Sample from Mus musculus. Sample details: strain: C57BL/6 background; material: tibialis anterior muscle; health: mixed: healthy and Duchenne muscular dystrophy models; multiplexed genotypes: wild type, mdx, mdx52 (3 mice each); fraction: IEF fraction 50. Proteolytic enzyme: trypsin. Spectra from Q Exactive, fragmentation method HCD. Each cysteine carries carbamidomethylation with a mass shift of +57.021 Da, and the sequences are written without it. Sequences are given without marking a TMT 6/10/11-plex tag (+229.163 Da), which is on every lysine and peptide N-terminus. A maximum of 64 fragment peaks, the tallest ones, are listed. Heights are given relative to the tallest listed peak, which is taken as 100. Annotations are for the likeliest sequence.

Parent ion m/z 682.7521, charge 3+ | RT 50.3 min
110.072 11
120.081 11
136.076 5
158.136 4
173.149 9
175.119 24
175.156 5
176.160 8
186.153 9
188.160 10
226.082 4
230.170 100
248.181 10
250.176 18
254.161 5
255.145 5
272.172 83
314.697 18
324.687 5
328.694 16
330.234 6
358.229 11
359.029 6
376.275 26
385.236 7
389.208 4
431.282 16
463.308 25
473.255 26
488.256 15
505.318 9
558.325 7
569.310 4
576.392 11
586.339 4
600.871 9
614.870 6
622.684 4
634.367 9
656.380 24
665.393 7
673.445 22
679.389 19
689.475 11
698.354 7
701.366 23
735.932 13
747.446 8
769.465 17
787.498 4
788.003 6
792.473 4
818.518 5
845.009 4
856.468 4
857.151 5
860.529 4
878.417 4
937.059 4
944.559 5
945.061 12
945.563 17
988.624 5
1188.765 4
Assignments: y1 376.275; y2 463.308; y3 576.392; y4 689.475; y5 818.518; y7 988.624; y8++ 673.445; y10++ 787.498; y11++ 845.009; b1 358.229; b2 473.255; b3 586.339; b4 701.366; b6++ 558.325; b7++ 614.870; b8++ 679.389; b9++ 735.932; b10++ 792.473; b3-NH3 569.310; a1 330.234; tag ion 230.170; y10++ iso1 788.003
Putative peptide: QDLDKGLELISK, 99%
PTMs: only the fixed ones | Formula: C83[13C]12H163N18[15N]3O27 | Explained intensity: 42% | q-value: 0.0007 | Stretches of unproven order: none